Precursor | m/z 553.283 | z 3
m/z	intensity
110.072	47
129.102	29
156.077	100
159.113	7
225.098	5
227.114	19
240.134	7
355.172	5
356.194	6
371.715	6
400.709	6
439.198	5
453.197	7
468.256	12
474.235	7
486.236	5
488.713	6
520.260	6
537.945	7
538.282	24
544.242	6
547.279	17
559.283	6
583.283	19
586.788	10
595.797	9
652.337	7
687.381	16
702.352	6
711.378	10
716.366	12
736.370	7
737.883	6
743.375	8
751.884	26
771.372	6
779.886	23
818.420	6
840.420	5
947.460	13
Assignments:
ion	m/z
y1	156.077
Imm-H	110.072
b13^2	751.884
b9^2	538.282
y13^2	779.886
y2	227.114
y5	583.283
parent-H2O^3	547.279
b6	687.381
b8	947.460
b12^2	716.366
y4	468.256
b10-H2O^2	586.788
y6	711.378
b10^2	595.797
b13-NH3^2	743.375
b8^2	474.235
a2	159.113
y12^2	736.370
b11^2	652.337
b7	818.420
y13-NH3^2	771.372
b7-H2O^2	400.709
y6^2	356.194
y13^3	520.260
b5	559.283
y3	355.172
y7	840.420
y8^2	486.236
Putative peptide: VSSREKMEKDIQAH, very strong, 99%
Monoisotopic mass: 1656.8254 Da
Backbone bonds with an ion: 11 of 13
From protein: Disks large homolog 4 (DLG4, P78352)
Residues: 583-596
Protein's organism: Homo sapiens
Observed mass: 1656.827 Da
Peptide ends: one end was not made by the enzyme

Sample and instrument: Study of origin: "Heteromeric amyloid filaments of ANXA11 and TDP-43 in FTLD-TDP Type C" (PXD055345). The sample analysed here came from Homo sapiens. Sample conditions: material: prefrontal cortex, sarkosyl-insoluble filament extract; clinical group: FTLD-TDP type C; extract: sarkosyl-insoluble, chymotrypsin digest; fraction: 1. The digest was prepared with chymotrypsin. MS/MS on Q Exactive Plus, fragmentation by HCD.